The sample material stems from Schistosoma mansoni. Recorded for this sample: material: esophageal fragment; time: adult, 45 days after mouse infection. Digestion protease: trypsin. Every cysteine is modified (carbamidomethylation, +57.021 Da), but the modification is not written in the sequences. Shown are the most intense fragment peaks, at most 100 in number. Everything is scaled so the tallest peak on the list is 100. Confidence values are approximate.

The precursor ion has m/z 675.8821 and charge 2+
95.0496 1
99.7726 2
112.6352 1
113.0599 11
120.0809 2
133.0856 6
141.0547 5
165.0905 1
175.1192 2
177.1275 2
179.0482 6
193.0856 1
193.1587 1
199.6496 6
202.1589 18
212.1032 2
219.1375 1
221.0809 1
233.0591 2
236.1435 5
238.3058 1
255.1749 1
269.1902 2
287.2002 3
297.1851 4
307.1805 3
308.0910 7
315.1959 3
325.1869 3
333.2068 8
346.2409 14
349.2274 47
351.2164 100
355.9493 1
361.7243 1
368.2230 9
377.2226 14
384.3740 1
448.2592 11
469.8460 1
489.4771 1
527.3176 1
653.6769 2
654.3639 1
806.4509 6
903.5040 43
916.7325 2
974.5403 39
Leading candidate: TFKARLWICR [0.45]; something unlisted [0.55]
Neutral mass: 1349.750 Da
Peak assignments: 349.2274 [a3], 903.5040 [b7], 974.5403 [y7], 377.2226 [b3], 448.2592 [b4], 175.1192 [y1], 120.0809 [imm(F)]